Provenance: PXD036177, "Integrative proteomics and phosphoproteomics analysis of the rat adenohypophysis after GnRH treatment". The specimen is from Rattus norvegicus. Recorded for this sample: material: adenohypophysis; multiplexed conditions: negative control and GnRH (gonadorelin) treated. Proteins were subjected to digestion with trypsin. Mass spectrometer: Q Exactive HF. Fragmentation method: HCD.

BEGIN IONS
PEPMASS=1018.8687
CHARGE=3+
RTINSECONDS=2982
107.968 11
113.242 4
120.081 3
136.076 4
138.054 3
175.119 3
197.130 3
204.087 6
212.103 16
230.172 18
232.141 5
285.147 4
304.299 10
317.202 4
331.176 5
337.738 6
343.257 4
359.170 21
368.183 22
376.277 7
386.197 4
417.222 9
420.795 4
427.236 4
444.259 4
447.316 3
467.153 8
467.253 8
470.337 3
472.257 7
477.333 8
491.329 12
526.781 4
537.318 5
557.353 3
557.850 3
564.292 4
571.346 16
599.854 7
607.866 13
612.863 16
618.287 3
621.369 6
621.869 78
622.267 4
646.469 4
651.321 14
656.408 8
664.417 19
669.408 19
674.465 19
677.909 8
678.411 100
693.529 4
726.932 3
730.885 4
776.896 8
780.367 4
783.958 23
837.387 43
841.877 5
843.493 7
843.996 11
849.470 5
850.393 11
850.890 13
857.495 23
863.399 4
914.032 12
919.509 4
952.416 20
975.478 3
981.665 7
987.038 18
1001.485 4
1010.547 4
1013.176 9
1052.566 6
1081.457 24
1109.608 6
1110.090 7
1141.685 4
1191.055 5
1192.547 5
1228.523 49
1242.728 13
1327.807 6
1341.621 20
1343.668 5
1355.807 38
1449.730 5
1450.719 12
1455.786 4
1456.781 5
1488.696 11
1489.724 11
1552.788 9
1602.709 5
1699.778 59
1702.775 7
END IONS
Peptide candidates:
* [+229.1629]-SK[+229.1629]PPIC[+57.0215]TLPNFLFEDGESFGQGR - 99%
Modifications: a TMT 6/10/11-plex tag on the N-terminus, a TMT 6/10/11-plex tag on K2 and carbamidomethylation on C6
Error: +5.1 ppm
Matched intensity: 68%
Bond coverage: 19 of 22
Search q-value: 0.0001
Protein: TBC1 domain containing kinase (Tbck, A0ABK0M685)
Organism: Rattus norvegicus
Measured neutral mass: 3053.584 Da
Stretches of unproven order: P3-I5, G20-Q21
Fragment assignments: imm F (120.08) | y1 (175.12) | int PN (212.10) | whole tag (230.17) | y2 (232.14) | b1 (317.20) | b2^2+ (337.74) | int PNF (359.17) | y4 (417.22) | int LPNF (472.26) | b5^2+ (491.33) | y5 (564.29) | b6^2+ (571.35) | b7-H2O^2+ (612.86) | b7^2+ (621.87) | a2 (646.47) | y6 (651.32) | b8-H2O^2+ (669.41) | b2 (674.47) | b8^2+ (678.41) | b9^2+ (726.93) | y7 (780.37) | b10^2+ (783.96) | y8 (837.39) | y15-NH3^2+ (841.88) | y15^2+ (850.39) | y15^2+ isotope (850.89) | b11^2+ (857.50) | b12^2+ (914.03) | y9 (952.42) | b5 (981.67) | prec-NH3^3+ (1013.18) | y10 (1081.46) | b15^2+ (1109.61) | b6 (1141.69) | y21^2+ (1191.06) | y11 (1228.52) | b7 (1242.73) | y12 (1341.62) | b8 (1355.81) | y13 (1488.70) | y14 (1602.71) | y15 (1699.78)